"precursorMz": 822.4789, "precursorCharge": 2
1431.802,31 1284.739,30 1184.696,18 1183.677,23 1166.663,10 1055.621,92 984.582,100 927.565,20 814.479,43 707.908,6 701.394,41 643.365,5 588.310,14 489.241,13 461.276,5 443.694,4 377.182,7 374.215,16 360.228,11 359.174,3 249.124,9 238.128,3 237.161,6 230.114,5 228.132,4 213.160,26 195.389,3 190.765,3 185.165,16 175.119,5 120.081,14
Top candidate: VLFTQAGLLLVDQAR [99%]
Mods: none | Error: +1.6 ppm | Explained intensity: 91% | Backbone bonds with an ion: 12 of 14
Annotation:
1431.802,31(y13) 1284.739,30(y12) 1184.696,18(?) 1183.677,23(y11) 1166.663,10(y11-NH3) 1055.621,92(y10) 984.582,100(y9) 927.565,20(y8) 814.479,43(y7) 707.908,6(?) 701.394,41(y6) 643.365,5(?) 588.310,14(y5) 489.241,13(y4) 461.276,5(b4) 443.694,4(?) 377.182,7(internal FTQ) 374.215,16(y3) 360.228,11(b3) 359.174,3(internal FTQ-H2O) 249.124,9(internal FT) 238.128,3(?) 237.161,6(?) 230.114,5(internal TQ) 228.132,4(?) 213.160,26(b2) 195.389,3(?) 190.765,3(?) 185.165,16(a2) 175.119,5(y1) 120.081,14(Imm-F)

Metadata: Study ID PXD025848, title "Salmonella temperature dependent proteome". The sample was prepared from Salmonella enterica subsp. enterica serovar Typhimurium str. 14028S. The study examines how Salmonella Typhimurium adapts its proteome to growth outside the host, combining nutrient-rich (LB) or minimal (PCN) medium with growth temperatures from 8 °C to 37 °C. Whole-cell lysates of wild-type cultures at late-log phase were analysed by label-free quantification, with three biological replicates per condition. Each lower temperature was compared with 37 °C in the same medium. Protein cleavage by trypsin. Mass spectrometer used: Q Exactive.